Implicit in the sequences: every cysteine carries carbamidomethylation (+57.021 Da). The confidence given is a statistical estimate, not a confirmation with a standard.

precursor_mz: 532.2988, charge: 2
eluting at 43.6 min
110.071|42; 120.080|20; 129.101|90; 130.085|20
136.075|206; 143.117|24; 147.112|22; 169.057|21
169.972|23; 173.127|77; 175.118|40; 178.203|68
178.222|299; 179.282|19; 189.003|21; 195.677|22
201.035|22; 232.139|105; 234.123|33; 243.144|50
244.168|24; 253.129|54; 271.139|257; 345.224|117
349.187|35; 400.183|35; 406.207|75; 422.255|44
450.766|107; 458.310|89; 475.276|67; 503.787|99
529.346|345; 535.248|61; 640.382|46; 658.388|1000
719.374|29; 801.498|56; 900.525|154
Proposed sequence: YK(+114.04)EALLGR - 99%
Formula: C47H78N14O14; Theoretical neutral mass: 1062.5822 Da; Share of listed intensity explained: 61%; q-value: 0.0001; Protein match: Rho GDP-dissociation inhibitor 1 (ARHGDIA, P52565); Position in protein: 51-58; Taxon: Homo sapiens
Peaks accounted for: 136.075 = imm Y, 175.118 = y1, 232.139 = y2, 345.224 = y3, 406.207 = b2, 450.766 = y7++, 458.310 = y4, 529.346 = y5, 535.248 = b3, 640.382 = y6-H2O, 658.388 = y6, 719.374 = b5, 900.525 = y7

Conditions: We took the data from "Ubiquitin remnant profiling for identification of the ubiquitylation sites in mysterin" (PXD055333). The origin of the sample is Homo sapiens. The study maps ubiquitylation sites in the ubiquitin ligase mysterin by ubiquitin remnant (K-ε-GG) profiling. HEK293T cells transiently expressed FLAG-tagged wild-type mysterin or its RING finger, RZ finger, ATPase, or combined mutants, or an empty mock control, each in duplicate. Sample details: strain: HEK293T; material: cells; genotype: mysterin RING finger mutant (H4014N) overexpression; extract: K-ε-GG ubiquitin remnant peptide enrichment. The proteins had been digested by trypsin. Instrument and fragmentation method: Orbitrap Fusion Lumos, HCD.